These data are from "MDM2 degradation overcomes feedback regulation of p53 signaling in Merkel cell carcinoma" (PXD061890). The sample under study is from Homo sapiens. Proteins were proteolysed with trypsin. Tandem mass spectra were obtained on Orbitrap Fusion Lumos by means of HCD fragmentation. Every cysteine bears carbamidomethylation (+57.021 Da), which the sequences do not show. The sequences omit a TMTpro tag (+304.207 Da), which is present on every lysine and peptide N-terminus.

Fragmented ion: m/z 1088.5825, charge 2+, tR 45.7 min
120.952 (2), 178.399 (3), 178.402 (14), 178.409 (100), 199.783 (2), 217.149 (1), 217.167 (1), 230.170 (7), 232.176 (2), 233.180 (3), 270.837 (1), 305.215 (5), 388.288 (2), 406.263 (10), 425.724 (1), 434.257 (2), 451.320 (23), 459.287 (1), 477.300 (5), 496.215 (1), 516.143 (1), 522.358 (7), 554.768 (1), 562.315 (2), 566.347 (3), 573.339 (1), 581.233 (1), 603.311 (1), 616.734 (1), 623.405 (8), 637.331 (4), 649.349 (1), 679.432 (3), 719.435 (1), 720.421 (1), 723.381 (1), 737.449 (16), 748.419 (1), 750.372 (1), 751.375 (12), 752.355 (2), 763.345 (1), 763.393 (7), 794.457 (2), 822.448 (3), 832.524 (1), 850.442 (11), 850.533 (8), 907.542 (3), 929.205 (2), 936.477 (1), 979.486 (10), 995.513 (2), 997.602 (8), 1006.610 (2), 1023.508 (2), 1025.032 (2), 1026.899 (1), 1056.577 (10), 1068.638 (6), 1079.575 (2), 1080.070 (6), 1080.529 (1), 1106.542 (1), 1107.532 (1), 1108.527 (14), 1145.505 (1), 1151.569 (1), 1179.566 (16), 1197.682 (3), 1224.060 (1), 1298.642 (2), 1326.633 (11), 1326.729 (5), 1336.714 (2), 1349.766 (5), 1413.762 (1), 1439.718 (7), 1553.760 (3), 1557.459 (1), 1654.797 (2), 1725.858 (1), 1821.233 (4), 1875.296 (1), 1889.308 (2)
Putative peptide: TACNVEEAFINTAK
Estimated confidence: 99%
Mods: only the fixed ones
Chemical formula: C82[13C]14H156N20[15N]4O30S
Calculated mass: 2175.1491 Da
Precursor error: +0.6 ppm
Bonds covered: 13 of 13
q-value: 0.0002
Precursor neutral mass: 2175.150 Da
Residues whose order the peaks leave open: none
Fragment assignments: intact tag = 305.215, b1+ = 406.263, y1+ = 451.320, b2-H2O+ = 459.287, b2+ = 477.300, y2+ = 522.358, y3+ = 623.405, b3+ = 637.331, y4-H2O+ = 719.435, y4-NH3+ = 720.421, a4+ = 723.381, y4+ = 737.449, b4+ = 751.375, a5+ = 822.448, y5-H2O+ = 832.524, b5+ = 850.442, y5+ = 850.533, b6+ = 979.486, y6+ = 997.602, y7+ = 1068.638, precursor-H2O++ = 1079.575, precursor-NH3++ = 1080.070, a7+ = 1080.529, b7+ = 1108.527, a8+ = 1151.569, b8+ = 1179.566, y8+ = 1197.682, a9+ = 1298.642, b9+ = 1326.633, y9+ = 1326.729, b10+ = 1439.718, b11+ = 1553.760, b12+ = 1654.797, b13+ = 1725.858